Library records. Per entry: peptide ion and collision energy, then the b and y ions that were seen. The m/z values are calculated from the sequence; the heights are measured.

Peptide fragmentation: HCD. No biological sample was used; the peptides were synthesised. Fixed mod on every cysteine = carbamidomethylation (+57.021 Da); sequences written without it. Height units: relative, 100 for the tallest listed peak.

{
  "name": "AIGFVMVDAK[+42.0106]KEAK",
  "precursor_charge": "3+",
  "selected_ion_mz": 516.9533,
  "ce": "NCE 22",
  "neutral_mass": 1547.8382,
  "peak_mz": [185.128,242.150,531.287,580.821,654.355,682.866,739.408],
  "height": [9,2,3,8,7,100,2],
  "ion": ["b2","b3","y9²⁺","y10²⁺","y11²⁺","y12²⁺","y13²⁺"]
}

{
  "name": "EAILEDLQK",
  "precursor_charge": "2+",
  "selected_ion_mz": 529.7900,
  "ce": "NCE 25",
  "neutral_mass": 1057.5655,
  "peak_mz": [147.113,201.087,275.171,314.171,373.208,388.255,427.255,429.750,465.269,503.282,632.325,745.409,858.493,929.530],
  "height": [14,47,7,21,28,8,3,30,1,44,93,100,25,2],
  "ion": ["y1","b2","y2","b3","y6²⁺","y3","b4","y7²⁺","y8²⁺","y4","y5","y6","y7","y8"]
}

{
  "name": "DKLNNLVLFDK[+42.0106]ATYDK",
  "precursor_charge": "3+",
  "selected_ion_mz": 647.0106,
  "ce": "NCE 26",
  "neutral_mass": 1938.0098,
  "peak_mz": [147.113,244.129,262.140,293.153,349.695,357.213,384.200,399.229,425.203,441.714,455.771,471.256,515.248,526.251,571.790,585.299,597.288,621.324,698.383,707.390,767.393,797.452,882.420,910.536,1029.489,1057.604,1142.573,1172.631,1241.641],
  "height": [7,3,11,6,30,1,6,15,15,6,4,2,38,27,27,47,34,2,66,1,30,71,66,42,100,6,91,3,12],
  "ion": ["y1","b2","y2","b5²⁺","b6²⁺","b3","y6²⁺","b7²⁺","y3","y7²⁺","b8²⁺","b4","y8²⁺","y4","y9²⁺","b5","y5","y10²⁺","b6","b12²⁺","y6","b7","y7","b8","y8","b9","y9","b10","y10"]
}

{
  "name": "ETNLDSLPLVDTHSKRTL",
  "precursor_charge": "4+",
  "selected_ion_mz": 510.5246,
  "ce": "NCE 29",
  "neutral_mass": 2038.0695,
  "peak_mz": [132.102,345.140,371.222,421.746,422.910,458.225,479.259,489.616,517.346,528.793,573.251,585.336,604.378,633.862,637.350,660.284,690.404,733.920,741.437,773.368,791.433,842.484,957.511,1056.580],
  "height": [17,4,1,11,50,3,5,2,1,29,2,24,5,100,2,8,2,3,3,1,2,3,3,3],
  "ion": ["y1","b3","y6²⁺","y7²⁺","y11³⁺","b4","y8²⁺","y13³⁺","y4","y9²⁺","b5","y10²⁺","y5","y11²⁺","y17³⁺","b6","y12²⁺","y13²⁺","y6","b7","y14²⁺","y7","y8","y9"]
}

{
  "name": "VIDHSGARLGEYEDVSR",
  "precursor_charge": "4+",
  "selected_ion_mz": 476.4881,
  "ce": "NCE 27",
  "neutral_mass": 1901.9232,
  "peak_mz": [175.119,181.113,213.160,238.627,262.151,361.219,379.200,384.680,465.246,475.264,476.246,503.775,525.922,564.264,568.296,601.959,605.289,647.823,649.828,676.334,714.349,719.850,768.352,771.863,788.379,845.893,1135.585],
  "height": [5,2,5,2,29,26,2,1,3,2,64,2,33,67,74,100,13,1,45,14,11,33,2,15,4,3,2],
  "ion": ["y1","y3²⁺","b2","y4²⁺","y2","y3","b11³⁺","y6²⁺","b4","b9²⁺","y4","b10²⁺","y14³⁺","y15³⁺","b11²⁺","y16³⁺","y5","y11²⁺","b12²⁺","y12²⁺","b13²⁺","y13²⁺","y6","b14²⁺","y14²⁺","y15²⁺","b11"]
}

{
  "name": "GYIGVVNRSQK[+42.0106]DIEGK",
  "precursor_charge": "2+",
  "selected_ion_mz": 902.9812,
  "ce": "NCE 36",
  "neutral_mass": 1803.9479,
  "peak_mz": [147.113,204.134,221.092,333.177,334.176,391.198,446.261,561.288,731.393,1074.569,1216.628,1315.696,1359.702,1471.786,1472.786,1601.828],
  "height": [18,56,18,34,9,17,17,8,7,14,24,20,100,19,7,10],
  "ion": ["y1","y2","b2","y3","b3","b4","y4","y5","y6","b10","y10","y11","b12","y13","b13","b14"]
}

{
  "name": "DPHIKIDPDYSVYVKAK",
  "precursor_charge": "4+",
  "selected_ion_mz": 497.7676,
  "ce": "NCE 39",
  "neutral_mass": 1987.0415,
  "peak_mz": [147.113,213.087,218.150,223.160,296.166,304.692,346.245,350.146,352.708,390.545,410.222,445.313,458.748,463.230,479.274,516.261,585.314,591.325,597.793,608.377,641.309,704.409,707.445,794.477,819.436,916.489,957.540,1031.516,1072.567],
  "height": [55,97,82,29,5,22,95,30,22,5,43,82,40,7,3,15,8,6,5,100,3,23,15,14,16,7,6,4,5],
  "ion": ["y1","b2","y2","y4²⁺","b5²⁺","y5²⁺","y3","b3","b6²⁺","y10³⁺","b7²⁺","y4","b8²⁺","b4","y8²⁺","b9²⁺","y10²⁺","b5","b10²⁺","y5","b11²⁺","b6","y6","y7","b7","b8","y8","b9","y9"]
}

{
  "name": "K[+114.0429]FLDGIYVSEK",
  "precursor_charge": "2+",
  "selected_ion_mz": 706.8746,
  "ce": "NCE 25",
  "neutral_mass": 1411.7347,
  "peak_mz": [147.113,276.155,363.187,390.214,462.256,503.298,618.325,625.319,675.346,738.403,788.430,795.425,910.452,951.493,1023.536,1050.562,1137.594,1170.604,1266.636],
  "height": [7,6,35,34,13,38,18,27,3,5,19,35,55,12,100,21,5,23,6],
  "ion": ["y1","y2","y3","b2","y4","b3","b4","y5","b5","y6","b6","y7","y8","b7","y9","b8","b9","y10","b10"]
}

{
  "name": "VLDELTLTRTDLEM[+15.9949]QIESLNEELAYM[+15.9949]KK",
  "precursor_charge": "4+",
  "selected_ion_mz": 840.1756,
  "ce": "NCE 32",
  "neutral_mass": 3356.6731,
  "peak_mz": [147.113,213.160,275.208,300.162,328.187,422.243,457.229,570.313,571.282,585.307,627.824,656.344,671.340,735.861,769.428,792.403,856.432,896.447,898.470,929.950,967.824,1009.012,1027.513,1049.181,1141.556,1254.640,1257.668,1287.625,1341.672,1470.714,1583.799],
  "height": [39,100,15,10,59,34,48,23,44,59,18,59,42,37,46,37,15,14,51,17,30,18,38,79,87,32,14,35,63,59,18],
  "ion": ["y1","b2","y2","y7³⁺","b3","y3","b4","b5","y9²⁺","y4","y10²⁺","y5","y11²⁺","y12²⁺","y6","y13²⁺","y14²⁺","y22³⁺","y7","y15²⁺","y24³⁺","b17²⁺","y8","y26³⁺","y9","y10","b11","y21²⁺","y11","y12","y13"]
}

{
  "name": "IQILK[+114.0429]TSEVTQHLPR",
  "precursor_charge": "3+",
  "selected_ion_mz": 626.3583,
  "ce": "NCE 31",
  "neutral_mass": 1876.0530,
  "peak_mz": [175.119,242.150,261.661,272.172,355.234,376.214,385.256,425.748,522.315,533.786,584.309,650.373,705.378,751.421,761.920,818.462,850.489,882.492,979.532,1066.564,1167.612,1409.750],
  "height": [8,84,5,35,20,5,15,7,17,12,31,16,69,28,68,100,14,19,9,20,36,3],
  "ion": ["y1","b2","y4²⁺","y2","b3","y6²⁺","y3","y7²⁺","y4","y9²⁺","y10²⁺","y5","y11²⁺","y6","y12²⁺","y13²⁺","y7","y14²⁺","y8","y9","y10","y11"]
}

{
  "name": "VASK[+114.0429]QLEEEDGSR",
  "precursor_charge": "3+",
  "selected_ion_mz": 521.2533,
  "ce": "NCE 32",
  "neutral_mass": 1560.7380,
  "peak_mz": [171.113,175.119,262.151,319.172,434.199,563.242,628.341,652.807,692.285,696.323,731.842,741.425,821.327,934.411,1062.470],
  "height": [43,9,6,63,56,54,19,11,100,17,8,8,72,43,44],
  "ion": ["b2","y1","y2","y3","y4","y5","b5","y10²⁺","y6","y11²⁺","y12²⁺","b6","y7","y8","y9"]
}